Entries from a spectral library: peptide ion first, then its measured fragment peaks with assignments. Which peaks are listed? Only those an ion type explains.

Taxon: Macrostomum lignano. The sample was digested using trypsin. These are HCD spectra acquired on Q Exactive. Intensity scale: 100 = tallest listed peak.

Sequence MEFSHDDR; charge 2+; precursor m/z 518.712
102.056 = 5 immonium E
104.053 = 66 immonium M
110.072 = 35 immonium H
112.087 = 10 immonium R-17
120.081 = 47 immonium F
158.092 = 6 y1-17
175.119 = 100 y1
233.096 = 72 a2
261.091 = 63 b2
271.620 = 6 y4^2+
273.120 = 5 y2-17
290.146 = 65 y2
315.136 = 8 y5^2+
405.174 = 32 y3
542.233 = 18 y4
629.264 = 46 y5
776.334 = 59 y6
905.376 = 23 y7
Reliability: almost certain, 99%